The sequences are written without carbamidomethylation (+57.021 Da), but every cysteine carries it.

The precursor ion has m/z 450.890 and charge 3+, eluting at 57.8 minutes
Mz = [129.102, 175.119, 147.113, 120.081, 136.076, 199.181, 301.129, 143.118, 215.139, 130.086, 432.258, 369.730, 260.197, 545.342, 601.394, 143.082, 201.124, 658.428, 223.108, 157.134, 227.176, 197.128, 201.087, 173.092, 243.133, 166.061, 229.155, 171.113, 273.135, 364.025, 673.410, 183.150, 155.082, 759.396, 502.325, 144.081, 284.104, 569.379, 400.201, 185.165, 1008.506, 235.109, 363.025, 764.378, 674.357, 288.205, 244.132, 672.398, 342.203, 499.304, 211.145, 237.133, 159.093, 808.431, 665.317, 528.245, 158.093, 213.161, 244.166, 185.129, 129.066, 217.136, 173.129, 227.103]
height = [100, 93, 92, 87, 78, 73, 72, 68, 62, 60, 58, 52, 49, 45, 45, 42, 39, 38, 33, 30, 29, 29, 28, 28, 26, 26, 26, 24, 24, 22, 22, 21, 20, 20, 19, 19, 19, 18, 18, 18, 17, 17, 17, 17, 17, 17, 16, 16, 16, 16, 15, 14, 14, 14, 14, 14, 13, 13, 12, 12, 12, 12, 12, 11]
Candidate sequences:
  AAAEMLVHSYMK (prob. 99%)
Mods: none; Formula: C59H95N15O17S2; Backbone bonds with an ion: 6 of 11; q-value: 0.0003; Neutral mass: 1349.648 Da; Order not fixed by the main ion series: A3-E4, M5-L6, S9-M11
Fragment annotation: 129.102 (y1-H2O); 130.086 (y1-NH3); 136.076 (imm Y); 143.082 (b2); 147.113 (y1); 528.245 (y4); 665.317 (y5); 764.378 (y6); 1008.506 (y8)

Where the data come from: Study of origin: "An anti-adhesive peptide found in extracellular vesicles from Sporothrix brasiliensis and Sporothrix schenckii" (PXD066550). Sample organism: Sporothrix sp. The digest was prepared with trypsin. Measured on Orbitrap Exploris 480 (HCD).